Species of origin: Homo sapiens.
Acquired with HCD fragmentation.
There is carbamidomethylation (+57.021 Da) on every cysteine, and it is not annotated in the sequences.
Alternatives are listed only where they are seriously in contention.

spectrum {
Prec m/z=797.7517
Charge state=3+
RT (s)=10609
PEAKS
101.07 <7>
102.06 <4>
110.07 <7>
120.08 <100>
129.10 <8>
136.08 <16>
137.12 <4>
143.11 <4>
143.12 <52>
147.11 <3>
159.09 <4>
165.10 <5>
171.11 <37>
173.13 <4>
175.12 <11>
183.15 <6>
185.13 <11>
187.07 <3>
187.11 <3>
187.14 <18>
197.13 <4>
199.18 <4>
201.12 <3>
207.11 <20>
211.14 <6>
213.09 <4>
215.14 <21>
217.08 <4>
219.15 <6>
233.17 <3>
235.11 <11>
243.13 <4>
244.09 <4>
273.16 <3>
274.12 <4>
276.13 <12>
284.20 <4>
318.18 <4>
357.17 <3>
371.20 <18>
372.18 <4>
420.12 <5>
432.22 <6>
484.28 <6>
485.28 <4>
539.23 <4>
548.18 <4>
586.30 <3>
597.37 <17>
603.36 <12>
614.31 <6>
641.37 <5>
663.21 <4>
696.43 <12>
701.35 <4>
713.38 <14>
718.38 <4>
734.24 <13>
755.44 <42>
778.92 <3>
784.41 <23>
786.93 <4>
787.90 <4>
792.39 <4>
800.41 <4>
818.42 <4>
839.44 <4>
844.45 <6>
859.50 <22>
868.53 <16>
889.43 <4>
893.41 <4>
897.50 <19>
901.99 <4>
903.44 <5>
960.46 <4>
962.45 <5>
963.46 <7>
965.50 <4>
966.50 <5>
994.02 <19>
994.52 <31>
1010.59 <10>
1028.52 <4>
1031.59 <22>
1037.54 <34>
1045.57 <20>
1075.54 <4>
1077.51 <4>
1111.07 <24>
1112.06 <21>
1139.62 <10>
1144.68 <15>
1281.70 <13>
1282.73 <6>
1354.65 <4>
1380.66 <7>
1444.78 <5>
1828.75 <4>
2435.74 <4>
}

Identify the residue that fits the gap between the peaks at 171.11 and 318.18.
Gap 147.07: phenylalanine (F), residue mass 147.07.

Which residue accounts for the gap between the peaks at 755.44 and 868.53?
The residue mass of leucine or isoleucine (L/I) is 113.08, which matches the gap of 113.09.

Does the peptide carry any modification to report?
No modification to report.

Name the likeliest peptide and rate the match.
- AVFSGELDQYHLYLPLIQER - very strong

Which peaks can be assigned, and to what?
120.08 Imm-F; 143.12 a_2; 755.44 y_6; 171.11 b_2; 1037.54 y_17^2; 994.52 y_16^2 isotope; 1111.07 y_18^2; 1031.59 y_8; 215.14 int(EL-CO); 207.11 int(FS-CO); 994.02 y_16^2; 136.08 Imm-Y; 868.53 y_7; 1144.68 y_9; 235.11 int(FS); 175.12 y_1; 110.07 Imm-H; 101.07 Imm-Q; 844.45 y_13^2; 211.14 int(LP); 432.22 y_3; 183.15 int(LP-CO); 641.37 y_10^2; 1444.78 y_11; 243.13 int(EL); 244.09 int(DQ); 965.50 y_15^2; 1028.52 y_17-H2O^2; 318.18 b_3; 102.06 Imm-E; 786.93 y_12^2; 273.16 y_4^2; 187.07 int(GE)

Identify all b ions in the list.
b2 and b3.

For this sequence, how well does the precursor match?
We calculate m/z 797.7496, so the error is +2.6 ppm.